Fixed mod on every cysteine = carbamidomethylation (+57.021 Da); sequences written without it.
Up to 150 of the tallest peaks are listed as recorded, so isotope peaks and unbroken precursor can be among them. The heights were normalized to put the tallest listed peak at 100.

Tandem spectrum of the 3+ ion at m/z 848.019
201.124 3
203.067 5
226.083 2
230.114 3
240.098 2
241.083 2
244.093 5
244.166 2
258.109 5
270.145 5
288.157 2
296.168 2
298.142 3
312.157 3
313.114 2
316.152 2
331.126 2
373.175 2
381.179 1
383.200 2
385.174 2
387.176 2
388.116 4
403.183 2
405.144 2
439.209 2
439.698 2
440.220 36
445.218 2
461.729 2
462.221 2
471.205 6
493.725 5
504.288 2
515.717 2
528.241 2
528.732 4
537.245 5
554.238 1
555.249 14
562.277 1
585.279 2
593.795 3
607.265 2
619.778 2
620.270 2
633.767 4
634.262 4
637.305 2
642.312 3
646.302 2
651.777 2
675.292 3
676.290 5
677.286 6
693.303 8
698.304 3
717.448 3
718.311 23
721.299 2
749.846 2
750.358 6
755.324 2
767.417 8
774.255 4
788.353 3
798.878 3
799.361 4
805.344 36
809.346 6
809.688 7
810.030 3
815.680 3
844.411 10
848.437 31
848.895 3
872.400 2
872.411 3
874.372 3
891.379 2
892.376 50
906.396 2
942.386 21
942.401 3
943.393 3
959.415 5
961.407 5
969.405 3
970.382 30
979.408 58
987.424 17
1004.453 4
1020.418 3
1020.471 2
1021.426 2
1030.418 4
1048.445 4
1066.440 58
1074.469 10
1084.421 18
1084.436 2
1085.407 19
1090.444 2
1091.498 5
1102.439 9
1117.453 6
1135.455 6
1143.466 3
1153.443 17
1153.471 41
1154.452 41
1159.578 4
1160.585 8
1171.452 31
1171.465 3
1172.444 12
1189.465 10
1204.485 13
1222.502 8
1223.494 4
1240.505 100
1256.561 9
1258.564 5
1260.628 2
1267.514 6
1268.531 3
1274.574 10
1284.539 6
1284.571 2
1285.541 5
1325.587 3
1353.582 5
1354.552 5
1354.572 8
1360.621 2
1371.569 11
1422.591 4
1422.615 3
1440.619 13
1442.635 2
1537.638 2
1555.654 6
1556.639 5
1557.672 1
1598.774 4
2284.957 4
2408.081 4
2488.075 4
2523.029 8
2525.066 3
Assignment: QEM[+15.9949]GR[+6.0201]S[+79.9663]PVDSLSSSSSSYDGSDR[+6.0201]
Reliability: 99%
Formula: C83[13C]12H153N30O47PS; Matched intensity: 60%; Bond coverage: 16 of 22; Stretches of unproven order: Q1-E2, G4-V8, D22-R23
Peak identities:
- y2, 296.168
- y3, 383.200
- y4, 440.220
- y5, 555.249
- y6, 718.311
- y7, 805.344
- y8, 892.376
- y9, 979.408
- y10, 1066.440
- y11, 1153.471
- y12, 1240.505
- y13, 1353.582
- y14, 1440.619
- y15, 1555.654
- y21, 2284.957
- b2, 258.109
- b3, 405.144
- b9, 1102.439
- b10, 1189.465
- b11^2, 651.777
- y8-18, 874.372
- y9-18, 961.407
- y11-18, 1135.455
- y12-18, 1222.502
- y14-18, 1422.615
- y15-18, 1537.638
- y20-98^2, 1020.471
- b2-18, 240.098
- b2-17, 241.083
- b3-17, 388.116
- b5-17, 607.265
- b6-98, 693.303
- b6-17, 774.255
- b8-18, 969.405
- b8-17, 970.382
- b8-98^2, 445.218
- b9-98, 1004.453
- b9-18, 1084.421
- b9-17, 1085.407
- b10-98, 1091.498
- b10-18, 1171.452
- b11-18, 1284.539
- b12-64, 1325.587
- b12-18, 1371.569
- b12-98^2, 646.302
- a2, 230.114
- internal-SL, 201.124
- internal-DS, 203.067
- internal-SLS-18, 270.145
- internal-SLS, 288.157
- internal-DSL-18, 298.142
- internal-PVD, 312.157
- internal-DSL, 316.152
- internal-DSLS, 403.183
- b11-18 isotope, 1285.541

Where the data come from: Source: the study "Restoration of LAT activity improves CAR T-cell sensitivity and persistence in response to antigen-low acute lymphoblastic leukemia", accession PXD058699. Taxon: Homo sapiens. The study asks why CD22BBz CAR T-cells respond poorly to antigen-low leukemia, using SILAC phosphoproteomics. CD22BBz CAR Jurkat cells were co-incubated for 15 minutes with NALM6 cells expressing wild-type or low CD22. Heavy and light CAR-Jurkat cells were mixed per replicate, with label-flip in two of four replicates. The protein sample was treated with trypsin for digestion. MS instrument: Q Exactive HF-X. Charge deconvolution was applied to those fragments whose charge was readable.